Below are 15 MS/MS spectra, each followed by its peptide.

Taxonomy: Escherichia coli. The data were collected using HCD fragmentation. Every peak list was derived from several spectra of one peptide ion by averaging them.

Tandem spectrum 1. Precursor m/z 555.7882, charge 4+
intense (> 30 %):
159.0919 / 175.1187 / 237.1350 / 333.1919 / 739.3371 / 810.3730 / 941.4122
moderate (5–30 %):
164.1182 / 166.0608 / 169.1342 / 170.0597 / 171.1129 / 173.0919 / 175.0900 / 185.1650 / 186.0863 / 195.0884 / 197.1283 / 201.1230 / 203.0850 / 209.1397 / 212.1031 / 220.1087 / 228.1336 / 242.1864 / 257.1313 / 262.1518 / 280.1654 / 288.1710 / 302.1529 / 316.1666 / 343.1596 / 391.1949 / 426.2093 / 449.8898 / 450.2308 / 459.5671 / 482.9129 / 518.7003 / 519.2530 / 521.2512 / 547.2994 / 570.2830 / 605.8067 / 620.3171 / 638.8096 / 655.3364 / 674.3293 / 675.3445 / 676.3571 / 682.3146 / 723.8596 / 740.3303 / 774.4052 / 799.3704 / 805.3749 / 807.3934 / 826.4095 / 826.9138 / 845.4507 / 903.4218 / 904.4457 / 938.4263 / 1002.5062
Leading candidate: VHGAFVRDQEVHAVVQDWK - 0.90
Molecular formula: C100H150N30O28
Intensity explained: 22%
Protein's organism: Escherichia coli
Peaks accounted for: 333.1919 y(2)+, 675.3445 y(5)+, 845.4507 y(7)+, 237.1350 b(2)+, 570.2830 b(10)++, 723.8596 b(13)++, 482.9129 b(13)+++, 316.1666 y(2)-NH3+, 209.1397 a(2)+, 343.1596 int. VQD, 159.0919 Imm-W, 676.3571 y(5)+ 13C

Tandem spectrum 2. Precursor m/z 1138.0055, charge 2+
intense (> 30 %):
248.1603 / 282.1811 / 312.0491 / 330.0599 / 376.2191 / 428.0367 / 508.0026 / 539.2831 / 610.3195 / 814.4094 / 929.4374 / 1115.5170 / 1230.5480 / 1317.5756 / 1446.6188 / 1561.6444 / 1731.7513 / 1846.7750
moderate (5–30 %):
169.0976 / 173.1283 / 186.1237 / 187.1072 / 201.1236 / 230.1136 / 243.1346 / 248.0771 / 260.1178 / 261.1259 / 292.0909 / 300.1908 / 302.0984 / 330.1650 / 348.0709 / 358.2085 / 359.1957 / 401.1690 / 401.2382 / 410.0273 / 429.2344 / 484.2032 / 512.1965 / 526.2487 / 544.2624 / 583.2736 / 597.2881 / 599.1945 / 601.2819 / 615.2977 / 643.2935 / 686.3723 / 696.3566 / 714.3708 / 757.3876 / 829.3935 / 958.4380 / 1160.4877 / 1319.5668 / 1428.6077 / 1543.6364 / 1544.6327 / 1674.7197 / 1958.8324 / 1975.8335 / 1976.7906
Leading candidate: VSIEDGLDESDWDGFAYQTK - 0.99
Molecular formula: C100H143N23O38
Intensity explained: 75%
Protein's organism: Escherichia coli
Peaks accounted for: 248.1603 y(2)+, 376.2191 y(3)+, 539.2831 y(4)+, 610.3195 y(5)+, 757.3876 y(6)+, 814.4094 y(7)+, 929.4374 y(8)+, 1115.5170 y(9)+, 1230.5480 y(10)+, 1317.5756 y(11)+, 1446.6188 y(12)+, 1561.6444 y(13)+, 1674.7197 y(14)+, 1731.7513 y(15)+, 1846.7750 y(16)+, 1975.8335 y(17)+, 187.1072 b(2)+, 300.1908 b(3)+, 429.2344 b(4)+, 544.2624 b(5)+, 601.2819 b(6)+, 714.3708 b(7)+, 829.3935 b(8)+, 958.4380 b(9)+, 1160.4877 b(11)+, 358.2085 y(3)-H2O+, 359.1957 y(3)-NH3+, 1428.6077 y(12)-H2O+, 1543.6364 y(13)-H2O+, 169.0976 b(2)-H2O+, 282.1811 b(3)-H2O+, 526.2487 b(5)-H2O+, 583.2736 b(6)-H2O+, 696.3566 b(7)-H2O+, 401.2382 a(4)+, 686.3723 a(7)+, 173.1283 int. SI-CO, 201.1236 int. SI, 230.1136 int. QT, 243.1346 int. IE, 302.0984 int. EDG, 330.1650 int. SIE, 401.1690 int. DGLD, 1544.6327 y(13)-H2O+ 13C

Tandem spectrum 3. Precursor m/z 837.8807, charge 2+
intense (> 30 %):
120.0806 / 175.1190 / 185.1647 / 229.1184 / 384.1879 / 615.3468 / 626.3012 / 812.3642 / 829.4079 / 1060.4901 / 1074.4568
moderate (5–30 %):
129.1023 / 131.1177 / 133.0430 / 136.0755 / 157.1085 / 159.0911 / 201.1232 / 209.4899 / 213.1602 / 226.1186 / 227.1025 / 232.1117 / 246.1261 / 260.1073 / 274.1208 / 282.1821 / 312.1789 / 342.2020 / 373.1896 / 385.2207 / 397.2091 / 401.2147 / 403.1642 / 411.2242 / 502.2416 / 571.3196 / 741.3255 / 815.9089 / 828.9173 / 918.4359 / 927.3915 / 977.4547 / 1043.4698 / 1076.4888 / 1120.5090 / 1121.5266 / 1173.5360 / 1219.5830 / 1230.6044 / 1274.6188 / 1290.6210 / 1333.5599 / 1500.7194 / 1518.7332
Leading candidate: VELC(cam)VFDAN(deam)GQEHR - 0.99
Molecular formula: C70H107N21O25S
Intensity explained: 41%
Protein's organism: Escherichia coli
Peaks accounted for: 175.1190 y(1)+, 312.1789 y(2)+, 626.3012 y(5)+, 741.3255 y(6)+, 812.3642 y(7)+, 927.3915 y(8)+, 1074.4568 y(9)+, 1173.5360 y(10)+, 1333.5599 y(11)+, 229.1184 b(2)+, 342.2020 b(3)+, 157.1085 y(1)-H2O+, 201.1232 a(2)+, 373.1896 int. LC(cam)V, 403.1642 int. ELC(cam), 120.0806 Imm-F, 133.0430 Imm-C(cam)

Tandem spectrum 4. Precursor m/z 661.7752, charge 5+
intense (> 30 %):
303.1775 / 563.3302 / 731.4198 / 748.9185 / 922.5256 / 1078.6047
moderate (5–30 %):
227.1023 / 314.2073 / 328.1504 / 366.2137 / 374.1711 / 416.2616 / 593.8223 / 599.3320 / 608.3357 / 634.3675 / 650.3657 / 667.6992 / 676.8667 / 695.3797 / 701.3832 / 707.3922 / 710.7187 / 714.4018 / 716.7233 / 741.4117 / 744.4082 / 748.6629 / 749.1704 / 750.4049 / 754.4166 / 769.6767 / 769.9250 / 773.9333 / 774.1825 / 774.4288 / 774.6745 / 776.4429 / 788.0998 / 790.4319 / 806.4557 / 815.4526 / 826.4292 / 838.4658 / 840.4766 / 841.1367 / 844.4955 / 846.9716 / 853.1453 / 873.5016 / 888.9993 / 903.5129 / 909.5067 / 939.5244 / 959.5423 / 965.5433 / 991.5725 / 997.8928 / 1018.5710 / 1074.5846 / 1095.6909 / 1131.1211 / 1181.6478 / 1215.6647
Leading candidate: VLTPEFVARFPNKIINIHHSFLPAFIGAR - 0.99
Molecular formula: C158H242N42O36
Intensity explained: 58%
Protein's organism: Escherichia coli
Peaks accounted for: 303.1775 y(3)+, 416.2616 y(4)+, 563.3302 y(5)+, 634.3675 y(6)+, 731.4198 y(7)+, 366.2137 y(7)++, 991.5725 y(9)+, 1078.6047 y(10)+, 1215.6647 y(11)+, 608.3357 y(11)++, 676.8667 y(12)++, 790.4319 y(14)++, 846.9716 y(15)++, 903.5129 y(16)++, 840.4766 y(22)+++, 873.5016 y(23)+++, 922.5256 y(24)+++, 965.5433 y(25)+++, 997.8928 y(26)+++, 314.2073 b(3)+, 599.3320 y(11)-H2O++, 741.4117 b(13)-H2O++, 227.1023 int. PE, 328.1504 int. TPE, 374.1711 int. PEF

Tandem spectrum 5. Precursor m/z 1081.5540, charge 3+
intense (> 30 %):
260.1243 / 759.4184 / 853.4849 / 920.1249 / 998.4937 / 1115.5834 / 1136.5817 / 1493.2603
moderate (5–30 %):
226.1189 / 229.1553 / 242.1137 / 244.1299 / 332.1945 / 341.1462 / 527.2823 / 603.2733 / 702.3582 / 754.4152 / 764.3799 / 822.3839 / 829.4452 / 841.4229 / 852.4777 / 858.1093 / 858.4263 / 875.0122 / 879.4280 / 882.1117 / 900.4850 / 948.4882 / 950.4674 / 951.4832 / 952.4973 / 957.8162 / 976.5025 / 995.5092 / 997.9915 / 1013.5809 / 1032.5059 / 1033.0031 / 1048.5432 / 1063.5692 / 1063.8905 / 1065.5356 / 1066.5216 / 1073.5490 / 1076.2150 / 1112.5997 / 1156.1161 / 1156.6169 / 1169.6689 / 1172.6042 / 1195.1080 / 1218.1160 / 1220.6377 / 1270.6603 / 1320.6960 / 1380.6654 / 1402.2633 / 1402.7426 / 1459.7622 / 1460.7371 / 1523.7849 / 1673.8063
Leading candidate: VPQDYVTQSGPLREMN(deam)GSLGVLAQQLQNAK - 0.90
Molecular formula: C139H228N40O47S
Intensity explained: 29%
Protein's organism: Escherichia coli
Peaks accounted for: 332.1945 y(3)+, 829.4452 y(7)+, 900.4850 y(8)+, 1013.5809 y(9)+, 1112.5997 y(10)+, 1169.6689 y(11)+, 1156.6169 y(22)++, 1220.6377 y(23)++, 1320.6960 y(25)++, 1402.2633 y(26)++, 1459.7622 y(27)++, 1523.7849 y(28)++, 1048.5432 y(29)+++, 603.2733 b(5)+, 702.3582 b(6)+, 1172.6042 b(11)+, 1115.5834 b(21)++, 242.1137 int. SGP, 341.1462 int. PQD, 1402.7426 y(26)++ 13C

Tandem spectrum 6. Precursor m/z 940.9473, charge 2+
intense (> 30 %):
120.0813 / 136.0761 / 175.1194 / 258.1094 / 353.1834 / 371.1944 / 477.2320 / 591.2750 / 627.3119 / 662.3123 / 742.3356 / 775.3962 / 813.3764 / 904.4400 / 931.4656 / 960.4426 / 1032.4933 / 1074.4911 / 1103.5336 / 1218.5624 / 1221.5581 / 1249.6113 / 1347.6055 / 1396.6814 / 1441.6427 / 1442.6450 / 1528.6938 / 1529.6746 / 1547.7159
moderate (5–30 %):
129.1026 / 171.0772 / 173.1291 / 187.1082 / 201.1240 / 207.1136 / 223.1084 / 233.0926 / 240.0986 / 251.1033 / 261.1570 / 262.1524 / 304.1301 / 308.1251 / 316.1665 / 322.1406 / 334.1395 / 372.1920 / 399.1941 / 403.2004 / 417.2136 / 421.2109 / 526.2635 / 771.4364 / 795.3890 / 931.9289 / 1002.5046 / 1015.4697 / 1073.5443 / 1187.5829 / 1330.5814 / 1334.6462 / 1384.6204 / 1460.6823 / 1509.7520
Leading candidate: VSFSLEDAQELANSENK - 0.99
Molecular formula: C79H125N21O32
Intensity explained: 47%
Peaks accounted for: 261.1570 y(2)+, 477.2320 y(4)+, 591.2750 y(5)+, 662.3123 y(6)+, 775.3962 y(7)+, 904.4400 y(8)+, 1032.4933 y(9)+, 1103.5336 y(10)+, 1218.5624 y(11)+, 1347.6055 y(12)+, 1460.6823 y(13)+, 1547.7159 y(14)+, 187.1082 b(2)+, 421.2109 b(4)+, 129.1026 y(1)-H2O+, 372.1920 y(3)-H2O+, 1015.4697 y(9)-NH3+, 1330.5814 y(12)-NH3+, 316.1665 b(3)-H2O+, 403.2004 b(4)-H2O+, 173.1291 int. SL-CO, 201.1240 int. SL, 240.0986 int. QE-H2O, 258.1094 int. QE, 304.1301 int. SFS-H2O, 322.1406 int. SFS, 353.1834 int. QEL-H2O, 371.1944 int. QEL, 120.0813 Imm-F

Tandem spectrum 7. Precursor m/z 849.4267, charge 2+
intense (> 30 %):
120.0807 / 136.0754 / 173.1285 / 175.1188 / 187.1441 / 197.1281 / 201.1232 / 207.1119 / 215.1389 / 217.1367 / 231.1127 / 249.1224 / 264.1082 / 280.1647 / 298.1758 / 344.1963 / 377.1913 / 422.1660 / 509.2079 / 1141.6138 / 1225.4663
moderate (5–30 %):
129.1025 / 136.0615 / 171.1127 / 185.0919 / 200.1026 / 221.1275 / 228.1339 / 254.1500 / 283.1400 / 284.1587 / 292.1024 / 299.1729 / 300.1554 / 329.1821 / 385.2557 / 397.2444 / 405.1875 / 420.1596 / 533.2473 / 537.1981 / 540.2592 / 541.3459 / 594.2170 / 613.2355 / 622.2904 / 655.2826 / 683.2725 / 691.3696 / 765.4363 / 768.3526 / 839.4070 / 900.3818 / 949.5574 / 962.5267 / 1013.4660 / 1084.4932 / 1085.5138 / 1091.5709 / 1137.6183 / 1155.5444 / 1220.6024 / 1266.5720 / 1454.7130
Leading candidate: VTGDGMGMALSHGVPLR - 0.90
Molecular formula: C71H120N22O22S2
Intensity explained: 13%
Protein's organism: Escherichia coli
Peaks accounted for: 175.1188 y(1)+, 385.2557 y(3)+, 541.3459 y(5)+, 765.4363 y(7)+, 949.5574 y(9)+, 1137.6183 y(11)+, 201.1232 b(2)+, 173.1285 a(2)+

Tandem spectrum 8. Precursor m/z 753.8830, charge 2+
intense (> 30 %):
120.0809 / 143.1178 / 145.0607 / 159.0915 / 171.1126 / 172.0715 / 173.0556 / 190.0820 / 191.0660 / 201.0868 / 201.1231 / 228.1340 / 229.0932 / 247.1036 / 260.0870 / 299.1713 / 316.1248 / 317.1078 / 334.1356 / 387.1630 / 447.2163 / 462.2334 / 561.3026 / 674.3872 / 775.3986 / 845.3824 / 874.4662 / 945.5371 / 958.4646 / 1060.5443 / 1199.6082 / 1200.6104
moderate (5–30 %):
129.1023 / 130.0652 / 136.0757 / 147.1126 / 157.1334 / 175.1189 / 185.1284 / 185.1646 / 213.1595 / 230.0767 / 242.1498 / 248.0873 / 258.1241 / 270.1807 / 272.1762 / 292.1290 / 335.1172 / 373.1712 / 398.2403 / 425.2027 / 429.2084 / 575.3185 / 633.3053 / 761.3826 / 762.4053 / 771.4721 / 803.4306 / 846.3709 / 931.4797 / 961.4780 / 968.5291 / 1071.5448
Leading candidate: VAVQYIEAWISGNG - 0.99
Molecular formula: C69H103N17O21
Intensity explained: 48%
Protein's organism: Escherichia coli
Peaks accounted for: 190.0820 y(2)+, 247.1036 y(3)+, 334.1356 y(4)+, 447.2163 y(5)+, 171.1126 b(2)+, 270.1807 b(3)+, 398.2403 b(4)+, 561.3026 b(5)+, 674.3872 b(6)+, 803.4306 b(7)+, 874.4662 b(8)+, 1060.5443 b(9)+, 172.0715 y(2)-H2O+, 173.0556 y(2)-NH3+, 229.0932 y(3)-H2O+, 230.0767 y(3)-NH3+, 316.1248 y(4)-H2O+, 317.1078 y(4)-NH3+, 429.2084 y(5)-H2O+, 143.1178 a(2)+, 299.1713 int. AVQ, 387.1630 int. EAW, 462.2334 int. AVQY, 136.0757 Imm-Y, 159.0915 Imm-W

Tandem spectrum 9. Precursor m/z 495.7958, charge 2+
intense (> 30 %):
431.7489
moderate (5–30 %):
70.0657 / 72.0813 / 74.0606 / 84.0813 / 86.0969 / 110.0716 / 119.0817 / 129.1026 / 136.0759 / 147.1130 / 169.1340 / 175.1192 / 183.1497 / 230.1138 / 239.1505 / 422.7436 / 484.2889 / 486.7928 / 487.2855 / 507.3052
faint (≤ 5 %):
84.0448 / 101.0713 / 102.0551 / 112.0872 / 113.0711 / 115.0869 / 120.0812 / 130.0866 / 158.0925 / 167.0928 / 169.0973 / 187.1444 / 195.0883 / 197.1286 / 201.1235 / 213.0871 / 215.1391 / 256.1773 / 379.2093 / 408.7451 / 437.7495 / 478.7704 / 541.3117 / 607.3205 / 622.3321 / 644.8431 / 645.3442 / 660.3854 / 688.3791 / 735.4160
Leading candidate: VRIDGFRK - 0.99
Molecular formula: C44H75N15O11
Intensity explained: 39%
Protein's organism: Escherichia coli
Peaks accounted for: 147.1130 y(1)+, 507.3052 y(4)+, 622.3321 y(5)+, 735.4160 y(6)+, 256.1773 b(2)+, 484.2889 b(4)+, 541.3117 b(5)+, 688.3791 b(6)+, 422.7436 b(7)++, 129.1026 y(1)-H2O+, 130.0866 y(1)-NH3+, 437.7495 y(7)-NH3++, 239.1505 b(2)-NH3+, 660.3854 a(6)+, 486.7928 parent-H2O++, 487.2855 parent-NH3++, 72.0813 Imm-V, 84.0813 Imm-K-NH3, 86.0969 Imm-L/I, 112.0872 Imm-R-NH3, 120.0812 Imm-F

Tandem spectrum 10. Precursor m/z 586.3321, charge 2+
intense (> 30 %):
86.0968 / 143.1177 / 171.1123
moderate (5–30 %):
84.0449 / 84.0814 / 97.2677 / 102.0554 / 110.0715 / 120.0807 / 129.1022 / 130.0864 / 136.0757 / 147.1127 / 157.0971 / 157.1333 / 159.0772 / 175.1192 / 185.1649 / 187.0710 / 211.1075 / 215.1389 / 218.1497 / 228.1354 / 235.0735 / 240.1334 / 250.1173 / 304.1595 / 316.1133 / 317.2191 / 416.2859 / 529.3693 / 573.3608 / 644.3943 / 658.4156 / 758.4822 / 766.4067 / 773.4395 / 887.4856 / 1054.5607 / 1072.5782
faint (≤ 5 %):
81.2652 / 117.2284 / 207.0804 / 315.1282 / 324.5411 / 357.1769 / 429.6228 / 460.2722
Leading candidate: VAIN(deam)EAIELAK - 0.99
Molecular formula: C52H90N12O18
Intensity explained: 54%
Protein's organism: Escherichia coli
Peaks accounted for: 147.1127 y(1)+, 218.1497 y(2)+, 460.2722 y(4)+, 573.3608 y(5)+, 644.3943 y(6)+, 773.4395 y(7)+, 1072.5782 y(10)+, 171.1123 b(2)+, 129.1022 y(1)-H2O+, 130.0864 y(1)-NH3+, 143.1177 a(2)+, 316.1133 int. N(deam)EA, 84.0449 Imm-E-H2O, 84.0814 Imm-K-NH3, 86.0968 Imm-L/I, 102.0554 Imm-E

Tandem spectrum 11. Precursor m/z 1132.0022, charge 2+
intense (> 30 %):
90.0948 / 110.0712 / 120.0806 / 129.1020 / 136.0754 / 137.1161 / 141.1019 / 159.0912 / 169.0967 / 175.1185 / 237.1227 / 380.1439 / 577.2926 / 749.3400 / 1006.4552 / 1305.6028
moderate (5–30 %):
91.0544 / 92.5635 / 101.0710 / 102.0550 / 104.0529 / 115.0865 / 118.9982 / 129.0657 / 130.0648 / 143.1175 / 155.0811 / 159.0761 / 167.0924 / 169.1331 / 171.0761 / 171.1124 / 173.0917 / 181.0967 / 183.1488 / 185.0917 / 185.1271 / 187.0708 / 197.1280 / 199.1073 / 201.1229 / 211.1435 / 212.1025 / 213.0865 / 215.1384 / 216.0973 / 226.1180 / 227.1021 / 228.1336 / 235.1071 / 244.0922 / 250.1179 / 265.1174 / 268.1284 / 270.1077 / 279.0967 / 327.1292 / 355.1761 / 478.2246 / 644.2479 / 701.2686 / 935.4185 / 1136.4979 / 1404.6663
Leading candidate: TYDATGCFVGLEAWGDVSSER - 0.99
Molecular formula: C98H143N25O35S
Intensity explained: 54%
Protein's organism: Escherichia coli
Peaks accounted for: 175.1185 y(1)+, 478.2246 y(4)+, 577.2926 y(5)+, 749.3400 y(7)+, 935.4185 y(8)+, 1006.4552 y(9)+, 1305.6028 y(12)+, 1404.6663 y(13)+, 265.1174 b(2)+, 380.1439 b(3)+, 237.1227 a(2)+, 143.1175 int. GL-CO, 155.0811 int. AT-H2O, 159.0761 int. TG, 171.1124 int. GL, 173.0917 int. AT, 187.0708 int. DA, 279.0967 int. YD, 102.0550 Imm-E, 120.0806 Imm-F, 136.0754 Imm-Y, 159.0912 Imm-W

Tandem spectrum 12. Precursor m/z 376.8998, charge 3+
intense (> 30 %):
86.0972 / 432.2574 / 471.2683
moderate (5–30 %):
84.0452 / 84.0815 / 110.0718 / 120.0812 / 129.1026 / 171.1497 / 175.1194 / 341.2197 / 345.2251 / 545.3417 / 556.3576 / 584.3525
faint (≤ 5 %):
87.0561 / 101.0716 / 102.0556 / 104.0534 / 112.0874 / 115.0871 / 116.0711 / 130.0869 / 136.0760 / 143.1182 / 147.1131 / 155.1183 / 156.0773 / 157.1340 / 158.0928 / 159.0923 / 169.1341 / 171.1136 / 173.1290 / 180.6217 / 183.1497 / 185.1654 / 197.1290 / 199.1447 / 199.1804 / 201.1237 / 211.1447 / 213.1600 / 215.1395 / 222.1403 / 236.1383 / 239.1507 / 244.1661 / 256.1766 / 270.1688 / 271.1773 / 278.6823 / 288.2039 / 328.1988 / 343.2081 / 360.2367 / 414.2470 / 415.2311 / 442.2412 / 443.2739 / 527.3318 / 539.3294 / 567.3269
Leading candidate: VRSQILSGIR - 0.99
Molecular formula: C48H89N17O14
Intensity explained: 72%
Protein's organism: Escherichia coli
Peaks accounted for: 175.1194 y(1)+, 288.2039 y(2)+, 345.2251 y(3)+, 432.2574 y(4)+, 545.3417 y(5)+, 256.1766 b(2)+, 343.2081 b(3)+, 471.2683 b(4)+, 236.1383 b(4)++, 584.3525 b(5)+, 158.0928 y(1)-NH3+, 271.1773 y(2)-NH3+, 328.1988 y(3)-NH3+, 414.2470 y(4)-H2O+, 415.2311 y(4)-NH3+, 527.3318 y(5)-H2O+, 239.1507 b(2)-NH3+, 120.0812 b(2)-NH3++, 567.3269 b(5)-NH3+, 443.2739 a(4)+, 556.3576 a(5)+, 143.1182 int. GI-CO, 171.1136 int. GI, 173.1290 int. LS-CO, 201.1237 int. LS, 84.0452 Imm-Q-NH3, 86.0972 Imm-L/I, 101.0716 Imm-Q, 112.0874 Imm-R-NH3

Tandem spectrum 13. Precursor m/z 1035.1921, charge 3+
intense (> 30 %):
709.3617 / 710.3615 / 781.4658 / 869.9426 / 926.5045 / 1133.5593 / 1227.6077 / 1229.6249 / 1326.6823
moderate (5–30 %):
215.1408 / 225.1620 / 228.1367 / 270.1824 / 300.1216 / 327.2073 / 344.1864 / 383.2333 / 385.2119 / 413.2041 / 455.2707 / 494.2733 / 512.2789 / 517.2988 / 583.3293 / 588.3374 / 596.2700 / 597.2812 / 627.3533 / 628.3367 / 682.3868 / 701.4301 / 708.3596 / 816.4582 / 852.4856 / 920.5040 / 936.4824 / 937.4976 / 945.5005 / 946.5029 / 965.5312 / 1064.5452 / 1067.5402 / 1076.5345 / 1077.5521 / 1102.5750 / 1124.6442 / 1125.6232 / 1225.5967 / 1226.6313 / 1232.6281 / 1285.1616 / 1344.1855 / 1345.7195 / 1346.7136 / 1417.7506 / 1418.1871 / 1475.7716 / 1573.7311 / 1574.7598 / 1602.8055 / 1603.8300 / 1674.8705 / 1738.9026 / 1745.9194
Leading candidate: VAVFTQGAN(deam)AEAAKAAGAELVGMEDLAEQIK - 0.90
Molecular formula: C134H219N35O47S
Intensity explained: 25%
Peaks accounted for: 517.2988 y(4)+, 588.3374 y(5)+, 701.4301 y(6)+, 816.4582 y(7)+, 945.5005 y(8)+, 1076.5345 y(9)+, 1133.5593 y(10)+, 1232.6281 y(11)+, 1345.7195 y(12)+, 1602.8055 y(15)+, 1229.6249 y(25)++, 1344.1855 y(27)++, 270.1824 b(3)+, 936.4824 b(20)++, 628.3367 b(6)-H2O+, 1285.1616 b(27)-H2O++, 1077.5521 y(9)+ 13C, 1346.7136 y(12)+ 13C, 1603.8300 y(15)+ 13C

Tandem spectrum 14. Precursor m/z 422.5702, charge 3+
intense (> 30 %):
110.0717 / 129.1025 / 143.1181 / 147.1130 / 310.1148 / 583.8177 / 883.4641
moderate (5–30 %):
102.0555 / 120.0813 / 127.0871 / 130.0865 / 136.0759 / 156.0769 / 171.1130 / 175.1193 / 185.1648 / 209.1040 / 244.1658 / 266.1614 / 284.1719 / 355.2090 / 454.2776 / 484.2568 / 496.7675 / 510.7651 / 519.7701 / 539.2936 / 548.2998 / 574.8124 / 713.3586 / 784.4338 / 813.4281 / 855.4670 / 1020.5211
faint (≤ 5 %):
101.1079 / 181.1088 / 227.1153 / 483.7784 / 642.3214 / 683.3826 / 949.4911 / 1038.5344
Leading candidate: VAERLNEVAHK - 0.99
Molecular formula: C54H92N18O17
Intensity explained: 67%
Protein's organism: Escherichia coli
Peaks accounted for: 147.1130 y(1)+, 284.1719 y(2)+, 355.2090 y(3)+, 454.2776 y(4)+, 483.7784 y(8)++, 548.2998 y(9)++, 583.8177 y(10)++, 171.1130 b(2)+, 683.3826 b(6)+, 129.1025 y(1)-H2O+, 130.0865 y(1)-NH3+, 266.1614 y(2)-H2O+, 539.2936 y(9)-H2O++, 574.8124 y(10)-H2O++, 143.1181 a(2)+, 181.1088 int. AH-CO, 209.1040 int. AH, 101.1079 Imm-K, 102.0555 Imm-E, 110.0717 Imm-H

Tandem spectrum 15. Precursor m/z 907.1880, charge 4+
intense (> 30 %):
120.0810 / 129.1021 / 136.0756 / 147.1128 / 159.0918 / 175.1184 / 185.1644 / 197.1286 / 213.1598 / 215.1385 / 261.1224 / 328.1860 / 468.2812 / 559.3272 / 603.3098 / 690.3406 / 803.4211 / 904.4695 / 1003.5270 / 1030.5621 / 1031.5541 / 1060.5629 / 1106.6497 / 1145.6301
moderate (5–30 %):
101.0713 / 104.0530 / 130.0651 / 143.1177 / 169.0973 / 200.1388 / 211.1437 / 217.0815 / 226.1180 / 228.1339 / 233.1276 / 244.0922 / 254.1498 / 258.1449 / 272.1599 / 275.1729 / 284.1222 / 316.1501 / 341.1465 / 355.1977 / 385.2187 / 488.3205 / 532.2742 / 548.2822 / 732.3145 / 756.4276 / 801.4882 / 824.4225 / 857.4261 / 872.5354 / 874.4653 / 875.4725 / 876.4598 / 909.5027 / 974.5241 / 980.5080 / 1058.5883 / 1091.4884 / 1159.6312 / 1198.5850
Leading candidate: VLDIGC(cam)GWGGLAHYMASN(deam)YDVSVVGVTISAEQQK - 0.90
Molecular formula: C159H245N41O52S2
Intensity explained: 43%
Protein's organism: Escherichia coli
Peaks accounted for: 147.1128 y(1)+, 275.1729 y(2)+, 532.2742 y(4)+, 603.3098 y(5)+, 690.3406 y(6)+, 803.4211 y(7)+, 904.4695 y(8)+, 1060.5629 y(10)+, 1159.6312 y(11)+, 213.1598 b(2)+, 328.1860 b(3)+, 129.1021 y(1)-H2O+, 258.1449 y(2)-NH3+, 385.2187 y(3)-H2O+, 185.1644 a(2)+, 228.1339 int. GGL, 254.1498 int. ISA-H2O, 272.1599 int. ISA, 101.0713 Imm-Q, 104.0530 Imm-M, 136.0756 Imm-Y, 159.0918 Imm-W